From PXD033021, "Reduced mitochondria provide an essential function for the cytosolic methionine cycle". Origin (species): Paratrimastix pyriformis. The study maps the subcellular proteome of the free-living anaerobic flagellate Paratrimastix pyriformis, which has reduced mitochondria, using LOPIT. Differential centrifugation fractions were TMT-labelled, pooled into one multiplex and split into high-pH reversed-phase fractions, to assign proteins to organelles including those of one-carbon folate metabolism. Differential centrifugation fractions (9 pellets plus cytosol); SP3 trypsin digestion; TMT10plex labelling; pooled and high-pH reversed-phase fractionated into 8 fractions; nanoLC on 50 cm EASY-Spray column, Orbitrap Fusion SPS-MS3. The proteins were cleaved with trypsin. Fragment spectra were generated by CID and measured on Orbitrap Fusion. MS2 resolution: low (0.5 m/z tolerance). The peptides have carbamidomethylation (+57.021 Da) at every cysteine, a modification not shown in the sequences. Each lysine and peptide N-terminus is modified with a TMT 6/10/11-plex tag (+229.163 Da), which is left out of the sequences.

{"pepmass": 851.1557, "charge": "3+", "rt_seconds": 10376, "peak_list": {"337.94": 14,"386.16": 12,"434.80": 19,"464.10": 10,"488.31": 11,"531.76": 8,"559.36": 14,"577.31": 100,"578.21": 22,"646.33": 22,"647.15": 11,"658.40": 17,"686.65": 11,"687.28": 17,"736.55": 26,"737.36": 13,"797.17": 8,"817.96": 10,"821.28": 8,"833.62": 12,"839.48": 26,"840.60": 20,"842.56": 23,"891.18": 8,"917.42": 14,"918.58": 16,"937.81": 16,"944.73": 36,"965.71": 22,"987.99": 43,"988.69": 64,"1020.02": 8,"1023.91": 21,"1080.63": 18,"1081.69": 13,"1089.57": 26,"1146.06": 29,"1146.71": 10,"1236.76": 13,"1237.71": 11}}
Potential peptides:
1) SFLPPPPPPGVGVYGTLSALLSR: 99%
Modifications: only the fixed ones; Molecular formula: C118[13C]4H192N27[15N]O31; Calculated monoisotopic mass: 2550.4413 Da; Intensity explained: 56%; Cleavages seen: 9 of 22; Species: Paratrimastix pyriformis; Precursor neutral mass: 2550.445 Da
Peak labels: 577.31 (b3), 987.99 (y20^2 or b18-H2O^2), 944.73 (b17-H2O^2), 736.55 (b13^2 or y15-H2O^2), 1089.57 (b20^2), 842.56 (y17^2 or y8-H2O), 578.21 (b3+i), 646.33 (y6), 1080.63 (y10), 658.40 (b11^2), 559.36 (y5), 917.42 (y9), 1081.69 (y10+i), 1236.76 (y12), 833.62 (y17-H2O^2), 1237.71 (y12+i), 647.15 (y6+i), 488.31 (y4), 817.96 (b14^2), 891.18 (y18^2)